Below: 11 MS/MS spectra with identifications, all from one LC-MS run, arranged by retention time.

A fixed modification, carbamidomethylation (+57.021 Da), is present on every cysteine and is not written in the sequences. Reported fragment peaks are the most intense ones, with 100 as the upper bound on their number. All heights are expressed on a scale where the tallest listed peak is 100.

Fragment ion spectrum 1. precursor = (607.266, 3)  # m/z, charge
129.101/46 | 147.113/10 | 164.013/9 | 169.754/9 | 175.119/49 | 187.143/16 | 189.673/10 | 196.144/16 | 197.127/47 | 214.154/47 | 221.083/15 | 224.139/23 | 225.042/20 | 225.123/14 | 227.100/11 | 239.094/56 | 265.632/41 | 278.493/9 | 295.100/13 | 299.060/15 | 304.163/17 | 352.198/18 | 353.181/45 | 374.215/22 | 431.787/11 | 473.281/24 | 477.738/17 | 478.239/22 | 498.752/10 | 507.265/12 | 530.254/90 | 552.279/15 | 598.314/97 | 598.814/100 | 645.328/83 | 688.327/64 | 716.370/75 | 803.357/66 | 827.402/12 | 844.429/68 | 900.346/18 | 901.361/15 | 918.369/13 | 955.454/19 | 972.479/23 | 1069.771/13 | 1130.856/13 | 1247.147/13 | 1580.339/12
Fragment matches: 175.119 [y(1) +R], 304.163 [y(2) +E], 530.254 [y(4) +PE], 265.632 [y(4)²⁺], 688.327 [y(6) +GT], 803.357 [y(7) +D], 918.369 [b(8)], 900.346 [b(8)-H2O]
Sequence: AKDEDEETVDGTPEER
ID confidence: 90%
Modified residues: none; Elemental formula: C72H114N20O35; Calculated monoisotopic mass: 1818.7755 Da; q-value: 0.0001

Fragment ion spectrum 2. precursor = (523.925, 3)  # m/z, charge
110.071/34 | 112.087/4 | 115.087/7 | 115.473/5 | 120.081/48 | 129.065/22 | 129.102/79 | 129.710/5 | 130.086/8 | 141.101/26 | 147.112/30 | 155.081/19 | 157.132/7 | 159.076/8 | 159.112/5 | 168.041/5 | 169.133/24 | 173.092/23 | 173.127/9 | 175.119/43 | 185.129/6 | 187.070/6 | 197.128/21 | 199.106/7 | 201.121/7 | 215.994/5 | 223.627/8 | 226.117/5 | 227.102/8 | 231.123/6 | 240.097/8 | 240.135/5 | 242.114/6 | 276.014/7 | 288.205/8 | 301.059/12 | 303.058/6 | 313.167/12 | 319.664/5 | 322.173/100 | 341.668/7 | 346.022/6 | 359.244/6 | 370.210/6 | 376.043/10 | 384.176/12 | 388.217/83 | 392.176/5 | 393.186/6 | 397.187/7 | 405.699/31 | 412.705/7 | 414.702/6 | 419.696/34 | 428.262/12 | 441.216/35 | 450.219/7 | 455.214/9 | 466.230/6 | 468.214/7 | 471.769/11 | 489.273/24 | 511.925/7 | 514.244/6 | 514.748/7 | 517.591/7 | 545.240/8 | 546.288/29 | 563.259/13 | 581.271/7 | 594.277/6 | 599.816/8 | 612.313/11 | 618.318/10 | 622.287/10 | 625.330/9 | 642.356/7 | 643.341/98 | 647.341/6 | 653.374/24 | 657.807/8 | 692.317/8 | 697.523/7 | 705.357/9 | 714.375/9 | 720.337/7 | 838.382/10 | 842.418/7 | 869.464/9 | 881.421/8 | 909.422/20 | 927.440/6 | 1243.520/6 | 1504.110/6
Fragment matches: 147.112 [y(1) +K], 388.217 [y(4) +PGS], 489.273 [y(5) +T], 546.288 [y(6) +G], 643.341 [y(7) +P], 322.173 [y(7)²⁺], 714.375 [y(8) +A], 581.271 [b(5)], 393.186 [b(7)²⁺ +FG], 927.440 [b(9) +AA], 129.102 [y(1)-H2O], 130.086 [y(1)-NH3], 370.210 [y(4)-H2O], 625.330 [y(7)-H2O], 313.167 [y(7)-H2O²⁺], 563.259 [b(5)-H2O], 384.176 [b(7)-H2O²⁺], 838.382 [b(8)-H2O], 419.696 [b(8)-H2O²⁺], 909.422 [b(9)-H2O], 455.214 [b(9)-H2O²⁺], 173.092 [a(2)], 129.065 [int(GA)], 155.081 [int(PG)], 159.076 [int(GT)], 187.070 [int(AD)], 199.106 [int(TP)], 226.117 [int(APG)], 240.135 [int(AAP)], 242.114 [int(PGS)], 110.071 [imm H], 120.081 [imm F]
Sequence: EADKHFGAAPGTPGSK
ID confidence: 99%
Modified residues: none; Elemental formula: C68H104N20O23; Calculated monoisotopic mass: 1568.7583 Da; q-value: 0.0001

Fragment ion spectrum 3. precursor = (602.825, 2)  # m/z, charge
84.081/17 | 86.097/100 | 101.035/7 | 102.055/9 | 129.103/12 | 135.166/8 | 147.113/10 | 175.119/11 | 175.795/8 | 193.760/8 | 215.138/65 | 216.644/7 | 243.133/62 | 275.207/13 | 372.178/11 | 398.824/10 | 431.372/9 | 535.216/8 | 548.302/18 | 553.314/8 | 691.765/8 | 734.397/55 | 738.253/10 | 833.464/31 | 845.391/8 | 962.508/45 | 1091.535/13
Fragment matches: 147.113 [y(1) +K], 275.207 [y(2) +K], 548.302 [y(5) +SAD], 734.397 [y(7) +SV], 833.464 [y(8) +V], 962.508 [y(9) +E], 243.133 [b(2) +IE], 372.178 [b(3) +E], 129.103 [y(1)-H2O], 215.138 [a(2)], 84.081 [imm K-NH3], 86.097 [imm L/I], 102.055 [imm E]
Sequence: IEEVSVSADKK
ID confidence: 99%
Modified residues: none; Elemental formula: C51H89N13O20; Calculated monoisotopic mass: 1203.6347 Da; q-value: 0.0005

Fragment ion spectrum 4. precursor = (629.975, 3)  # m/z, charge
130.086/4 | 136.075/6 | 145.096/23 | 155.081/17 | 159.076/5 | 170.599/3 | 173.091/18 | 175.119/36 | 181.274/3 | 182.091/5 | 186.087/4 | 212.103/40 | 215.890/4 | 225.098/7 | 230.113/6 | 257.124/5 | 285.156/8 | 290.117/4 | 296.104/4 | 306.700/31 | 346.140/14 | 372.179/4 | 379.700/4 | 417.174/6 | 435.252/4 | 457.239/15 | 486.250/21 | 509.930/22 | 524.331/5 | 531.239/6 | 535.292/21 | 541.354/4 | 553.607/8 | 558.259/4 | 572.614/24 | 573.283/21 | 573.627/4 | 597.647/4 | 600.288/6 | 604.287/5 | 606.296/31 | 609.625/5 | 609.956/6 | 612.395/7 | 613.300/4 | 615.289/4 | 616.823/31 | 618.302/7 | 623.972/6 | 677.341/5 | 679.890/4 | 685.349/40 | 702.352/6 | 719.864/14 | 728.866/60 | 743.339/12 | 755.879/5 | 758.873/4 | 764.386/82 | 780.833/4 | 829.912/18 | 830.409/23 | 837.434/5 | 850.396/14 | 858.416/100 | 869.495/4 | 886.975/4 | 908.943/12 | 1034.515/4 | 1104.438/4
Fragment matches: 175.119 [y(1) +R], 541.354 [y(4) +PLR], 612.395 [y(5) +A], 306.700 [y(5)²⁺], 869.495 [y(7) +QE], 435.252 [y(7)²⁺], 535.292 [y(9)²⁺ +AE], 616.823 [y(10)²⁺ +Y], 685.349 [y(11)²⁺ +H], 728.866 [y(12)²⁺ +S], 764.386 [y(13)²⁺ +A], 829.912 [y(14)²⁺ +M], 553.607 [y(14)³⁺], 858.416 [y(15)²⁺ +G], 572.614 [y(15)³⁺], 908.943 [y(16)²⁺ +T], 606.296 [y(16)³⁺], 173.091 [b(2) +AT], 230.113 [b(3) +G], 524.331 [y(4)-NH3], 719.864 [y(12)-H2O²⁺], 755.879 [y(13)-NH3²⁺], 155.081 [b(2)-H2O], 212.103 [b(3)-H2O], 145.096 [a(2)], 623.972 [precursor-H2O³⁺], 159.076 [int(TG)], 225.098 [int(SH)], 290.117 [int(TGM)], 136.075 [imm Y], 830.409 [y(14)²⁺ M+1]
Sequence: ATGMASHYAEQEAPLRR
ID confidence: 99%
Modified residues: none; Elemental formula: C79H126N26O26S; Calculated monoisotopic mass: 1886.9057 Da; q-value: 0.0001

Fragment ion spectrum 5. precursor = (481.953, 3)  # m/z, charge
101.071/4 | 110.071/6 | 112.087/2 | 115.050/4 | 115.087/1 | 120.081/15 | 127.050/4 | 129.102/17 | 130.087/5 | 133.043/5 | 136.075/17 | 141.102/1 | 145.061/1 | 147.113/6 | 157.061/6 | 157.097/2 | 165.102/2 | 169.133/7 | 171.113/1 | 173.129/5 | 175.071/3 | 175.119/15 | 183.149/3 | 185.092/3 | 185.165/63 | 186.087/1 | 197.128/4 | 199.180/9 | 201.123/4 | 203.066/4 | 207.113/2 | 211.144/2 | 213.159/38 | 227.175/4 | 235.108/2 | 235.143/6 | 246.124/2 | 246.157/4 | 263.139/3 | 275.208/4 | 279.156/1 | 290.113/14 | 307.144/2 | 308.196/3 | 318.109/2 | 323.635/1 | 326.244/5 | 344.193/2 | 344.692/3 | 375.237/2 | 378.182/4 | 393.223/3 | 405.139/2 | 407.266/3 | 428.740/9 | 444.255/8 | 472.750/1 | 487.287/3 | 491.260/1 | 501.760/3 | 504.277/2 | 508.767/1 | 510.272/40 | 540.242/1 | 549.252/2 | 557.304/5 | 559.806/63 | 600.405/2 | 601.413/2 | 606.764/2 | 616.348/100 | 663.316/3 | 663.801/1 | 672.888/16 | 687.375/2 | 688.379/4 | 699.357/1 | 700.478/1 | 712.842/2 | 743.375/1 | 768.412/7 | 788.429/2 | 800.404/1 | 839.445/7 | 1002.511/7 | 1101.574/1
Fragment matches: 175.119 [y(1) +R], 444.255 [y(4) +PAT], 393.223 [y(7)²⁺ +GQR], 428.740 [y(8)²⁺ +A], 510.272 [y(9)²⁺ +Y], 559.806 [y(10)²⁺ +V], 616.348 [y(11)²⁺ +I], 672.888 [y(12)²⁺ +L], 213.159 [b(2) +VL], 326.244 [b(3) +I], 165.102 [y(3)-H2O²⁺], 768.412 [y(7)-NH3], 839.445 [y(8)-NH3], 1002.511 [y(9)-NH3], 501.760 [y(9)-NH3²⁺], 1101.574 [y(10)-NH3], 185.165 [a(2)], 186.087 [int(GQ)], 199.180 [int(LI-CO)], 207.113 [int(YA-CO)], 227.175 [int(LI)], 235.108 [int(YA)], 235.143 [int(VY-CO)], 263.139 [int(VY)], 101.071 [imm Q], 112.087 [imm R-NH3], 136.075 [imm Y]
Sequence: VLIVYAGQRPATR
ID confidence: 99%
Modified residues: none; Elemental formula: C65H110N20O17; Calculated monoisotopic mass: 1442.8358 Da; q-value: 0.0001

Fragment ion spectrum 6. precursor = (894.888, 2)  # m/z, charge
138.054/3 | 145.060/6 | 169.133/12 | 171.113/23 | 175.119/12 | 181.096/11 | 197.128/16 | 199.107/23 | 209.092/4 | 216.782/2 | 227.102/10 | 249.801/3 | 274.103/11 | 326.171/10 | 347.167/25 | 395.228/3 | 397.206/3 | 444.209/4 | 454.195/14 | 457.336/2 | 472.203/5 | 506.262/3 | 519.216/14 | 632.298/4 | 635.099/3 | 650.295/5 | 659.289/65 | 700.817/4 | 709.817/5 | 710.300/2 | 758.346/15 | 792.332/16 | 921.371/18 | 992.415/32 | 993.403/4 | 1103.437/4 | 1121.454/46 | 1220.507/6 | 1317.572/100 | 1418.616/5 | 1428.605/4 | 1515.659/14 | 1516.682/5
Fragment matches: 175.119 [y(1) +R], 347.167 [y(3) +GD], 519.216 [y(5) +GD], 632.298 [y(6) +L], 792.332 [y(7) +C], 921.371 [y(8) +E], 992.415 [y(9) +A], 1121.454 [y(10) +E], 1220.507 [y(11) +V], 1317.572 [y(12) +P], 659.289 [y(12)²⁺], 1418.616 [y(13) +T], 709.817 [y(13)²⁺], 1515.659 [y(14) +P], 758.346 [y(14)²⁺], 145.060 [b(2) +SG], 274.103 [b(3) +E], 472.203 [b(5) +PT], 1103.437 [y(10)-H2O], 454.195 [b(5)-H2O], 444.209 [a(5)], 169.133 [int(PV-CO)], 171.113 [int(LG)], 181.096 [int(PT-H2O)], 197.128 [int(PV)], 199.107 [int(PT)], 209.092 [int(EP-H2O)], 227.102 [int(EP)], 326.171 [int(PVE)], 395.228 [int(PTPV)], 397.206 [int(PVEA)]
Sequence: SGEPTPVEAECLGDGDR
ID confidence: 99%
Modified residues: only the fixed ones; Elemental formula: C71H113N21O31S; Calculated monoisotopic mass: 1787.7632 Da; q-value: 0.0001

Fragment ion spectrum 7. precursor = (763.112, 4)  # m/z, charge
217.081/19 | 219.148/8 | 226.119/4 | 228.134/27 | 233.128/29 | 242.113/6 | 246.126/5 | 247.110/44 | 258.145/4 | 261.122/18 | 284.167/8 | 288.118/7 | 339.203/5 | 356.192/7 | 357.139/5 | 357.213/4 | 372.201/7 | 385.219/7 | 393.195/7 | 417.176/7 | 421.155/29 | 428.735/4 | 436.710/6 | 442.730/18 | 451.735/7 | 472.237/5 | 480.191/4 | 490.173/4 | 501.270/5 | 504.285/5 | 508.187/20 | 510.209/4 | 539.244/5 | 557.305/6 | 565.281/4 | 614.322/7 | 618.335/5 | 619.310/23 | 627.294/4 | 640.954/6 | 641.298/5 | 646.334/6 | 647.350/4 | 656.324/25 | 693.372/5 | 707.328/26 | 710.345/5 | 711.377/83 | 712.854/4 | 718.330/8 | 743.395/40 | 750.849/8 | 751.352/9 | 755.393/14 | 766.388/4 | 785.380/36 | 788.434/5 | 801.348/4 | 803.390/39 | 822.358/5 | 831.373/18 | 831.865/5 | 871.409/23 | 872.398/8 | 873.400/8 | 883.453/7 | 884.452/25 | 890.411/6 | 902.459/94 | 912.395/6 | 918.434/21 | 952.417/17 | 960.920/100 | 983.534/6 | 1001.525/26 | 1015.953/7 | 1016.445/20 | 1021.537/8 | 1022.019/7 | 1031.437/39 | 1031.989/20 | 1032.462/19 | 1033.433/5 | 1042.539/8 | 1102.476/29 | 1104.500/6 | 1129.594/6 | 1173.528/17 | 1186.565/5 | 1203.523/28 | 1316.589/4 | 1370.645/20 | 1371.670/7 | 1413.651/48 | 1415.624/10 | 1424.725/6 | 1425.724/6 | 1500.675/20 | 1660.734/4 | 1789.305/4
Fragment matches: 284.167 [y(2) +HK], 385.219 [y(3) +T], 557.305 [y(5) +TA], 614.322 [y(6) +G], 711.377 [y(7) +P], 356.192 [y(7)²⁺], 871.409 [y(8) +C], 1031.437 [y(9) +C], 1102.476 [y(10) +A], 1203.523 [y(11) +T], 1316.589 [y(12) +L], 1413.651 [y(13) +P], 707.328 [y(13)²⁺], 1500.675 [y(14) +S], 750.849 [y(14)²⁺], 1660.734 [y(15) +C], 912.395 [y(16)²⁺ +Y], 960.920 [y(17)²⁺ +P], 640.954 [y(17)³⁺], 504.285 [b(4)], 619.310 [b(5) +D], 803.390 [b(7) +PS], 902.459 [b(8) +V], 451.735 [b(8)²⁺], 1001.525 [b(9) +V], 501.270 [b(9)²⁺], 1129.594 [b(10) +Q], 693.372 [y(7)-H2O], 822.358 [y(15)-NH3²⁺], 952.417 [y(17)-NH3²⁺], 1015.953 [y(18)-H2O²⁺], 1016.445 [y(18)-NH3²⁺], 785.380 [b(7)-H2O], 393.195 [b(7)-H2O²⁺], 884.452 [b(8)-H2O], 442.730 [b(8)-H2O²⁺], 983.534 [b(9)-H2O], 1371.670 [b(12)-H2O], 219.148 [a(2)], 226.119 [int(QP)], 228.134 [int(VQ)], 233.128 [int(PY-CO)], 258.145 [int(KE)], 261.122 [int(PY)], 339.203 [int(VKE-H2O)], 357.213 [int(VKE)], 421.155 [int(PYC)], 472.237 [int(VKED)], 508.187 [int(PYCS)], 751.352 [y(14)²⁺ M+1]
Sequence: FVKEDPSVVQPYCSPLTACCPGTATHK
ID confidence: 99%
Modified residues: only the fixed ones; Elemental formula: C132H205N35O42S3; Calculated monoisotopic mass: 3048.4143 Da; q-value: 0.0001

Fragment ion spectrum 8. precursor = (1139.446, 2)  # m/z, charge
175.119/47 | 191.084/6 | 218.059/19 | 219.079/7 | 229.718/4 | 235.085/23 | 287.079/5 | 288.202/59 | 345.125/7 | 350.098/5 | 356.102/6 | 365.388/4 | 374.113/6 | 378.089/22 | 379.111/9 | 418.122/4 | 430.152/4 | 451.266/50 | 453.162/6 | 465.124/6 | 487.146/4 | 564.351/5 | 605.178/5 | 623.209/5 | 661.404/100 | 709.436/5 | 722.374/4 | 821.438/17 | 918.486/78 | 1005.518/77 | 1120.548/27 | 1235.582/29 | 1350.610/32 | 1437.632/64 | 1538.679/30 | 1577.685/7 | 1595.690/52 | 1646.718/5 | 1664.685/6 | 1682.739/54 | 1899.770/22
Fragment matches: 175.119 [y(1) +R], 288.202 [y(2) +L], 451.266 [y(3) +Y], 564.351 [y(4) +L], 661.404 [y(5) +P], 821.438 [y(6) +C], 918.486 [y(7) +P], 1005.518 [y(8) +S], 1120.548 [y(9) +D], 1235.582 [y(10) +D], 1350.610 [y(11) +D], 1437.632 [y(12) +S], 1538.679 [y(13) +T], 1595.690 [y(14) +G], 1682.739 [y(15) +S], 1899.770 [y(17) +GC], 219.079 [b(2) +SM], 379.111 [b(3) +C], 1577.685 [y(14)-H2O], 418.122 [b(4)-H2O], 191.084 [a(2)], 218.059 [int(CG)], 345.125 [int(SPC)], 378.089 [int(CGC)], 465.124 [int(CGCS)]
Sequence: SMCGCSGTSDDDSPCPLYLR
ID confidence: 99%
Modified residues: only the fixed ones; Elemental formula: C89H140N26O36S4; Calculated monoisotopic mass: 2276.8806 Da; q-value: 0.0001

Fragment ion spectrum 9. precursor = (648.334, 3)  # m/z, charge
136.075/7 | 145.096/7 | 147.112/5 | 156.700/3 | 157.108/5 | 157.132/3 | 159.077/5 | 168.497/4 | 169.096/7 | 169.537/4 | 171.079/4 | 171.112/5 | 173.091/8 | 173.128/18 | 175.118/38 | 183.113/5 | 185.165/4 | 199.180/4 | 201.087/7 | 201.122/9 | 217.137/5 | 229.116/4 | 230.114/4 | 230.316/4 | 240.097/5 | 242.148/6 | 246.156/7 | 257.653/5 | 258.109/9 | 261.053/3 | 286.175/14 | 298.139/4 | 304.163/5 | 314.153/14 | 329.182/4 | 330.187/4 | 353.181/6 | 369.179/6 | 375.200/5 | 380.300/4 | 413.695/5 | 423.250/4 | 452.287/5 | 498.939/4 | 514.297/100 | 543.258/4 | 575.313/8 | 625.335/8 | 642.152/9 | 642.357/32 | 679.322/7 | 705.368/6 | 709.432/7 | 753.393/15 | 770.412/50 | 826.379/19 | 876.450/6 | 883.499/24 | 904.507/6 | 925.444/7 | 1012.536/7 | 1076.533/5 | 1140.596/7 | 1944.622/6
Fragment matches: 175.118 [y(1) +R], 304.163 [y(2) +E], 514.297 [y(4) +PL], 257.653 [y(4)²⁺], 642.357 [y(5) +Q], 770.412 [y(6) +Q], 883.499 [y(7) +L], 1012.536 [y(8) +E], 1140.596 [y(10) +GA], 201.122 [b(2) +VT], 157.108 [y(1)-H2O], 625.335 [y(5)-NH3], 753.393 [y(6)-NH3], 183.113 [b(2)-H2O], 314.153 [b(3)-H2O], 173.128 [a(2)], 145.096 [int(TA-CO)], 159.077 [int(GT)], 171.112 [int(LG)], 173.091 [int(TA)], 201.087 [int(AE)], 230.114 [int(GTA)], 240.097 [int(AEG-H2O)], 242.148 [int(LQ)], 258.109 [int(AEG)]
Sequence: VTMLGTAEGAELQQPLER
ID confidence: 99%
Modified residues: none; Elemental formula: C82H139N23O29S; Calculated monoisotopic mass: 1941.9830 Da; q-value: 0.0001

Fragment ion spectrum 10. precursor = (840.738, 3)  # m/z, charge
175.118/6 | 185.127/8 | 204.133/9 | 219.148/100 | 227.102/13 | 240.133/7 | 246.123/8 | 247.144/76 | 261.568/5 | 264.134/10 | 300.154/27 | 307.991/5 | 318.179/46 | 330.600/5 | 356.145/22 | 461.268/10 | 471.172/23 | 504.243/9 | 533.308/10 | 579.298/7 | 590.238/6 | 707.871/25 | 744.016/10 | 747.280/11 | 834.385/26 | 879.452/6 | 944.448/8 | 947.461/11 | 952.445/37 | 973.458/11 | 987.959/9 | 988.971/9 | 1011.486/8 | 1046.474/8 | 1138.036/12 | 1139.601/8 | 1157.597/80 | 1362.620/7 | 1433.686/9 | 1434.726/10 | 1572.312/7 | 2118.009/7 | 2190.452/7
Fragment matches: 204.133 [y(2) +GK], 461.268 [y(4) +KE], 834.385 [y(7) +EED], 947.461 [y(8) +L], 1157.597 [y(10) +PL], 579.298 [y(10)²⁺], 952.445 [y(16)²⁺], 987.959 [y(17)²⁺ +A], 247.144 [b(2) +FV], 318.179 [b(3) +A], 1139.601 [y(10)-H2O], 219.148 [a(2)], 185.127 [int(AI)], 227.102 [int(PE)], 300.154 [int(AID)], 356.145 [int(PEE)], 471.172 [int(PEED)], 747.280 [int(PEEDFE)]
Sequence: FVAIDAPEEDFEPLLEEDKEGK
ID confidence: 90%
Modified residues: none; Elemental formula: C113H170N24O41; Calculated monoisotopic mass: 2519.1955 Da; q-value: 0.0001

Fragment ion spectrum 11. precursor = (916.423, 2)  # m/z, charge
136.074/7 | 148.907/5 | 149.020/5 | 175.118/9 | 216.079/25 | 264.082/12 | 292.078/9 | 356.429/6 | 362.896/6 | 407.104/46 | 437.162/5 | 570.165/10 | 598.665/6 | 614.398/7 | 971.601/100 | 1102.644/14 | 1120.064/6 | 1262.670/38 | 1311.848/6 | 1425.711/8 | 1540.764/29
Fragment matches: 175.118 [y(1) +R], 614.398 [y(5)], 971.601 [y(8) +PFL], 1102.644 [y(9) +M], 1262.670 [y(10) +C], 1540.764 [y(12) +DY], 292.078 [b(2) +CM], 407.104 [b(3) +D], 570.165 [b(4) +Y], 264.082 [a(2)], 136.074 [imm Y]
Sequence: CMDYCMPFLIQVVR
ID confidence: 99%
Modified residues: only the fixed ones; Elemental formula: C80H126N20O21S4; Calculated monoisotopic mass: 1830.8289 Da; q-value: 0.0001

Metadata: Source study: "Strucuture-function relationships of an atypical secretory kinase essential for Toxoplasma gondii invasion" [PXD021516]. Sample species: Toxoplasma gondii GT1. Enzyme used for proteolysis: trypsin. The instrument was Q Exactive Plus.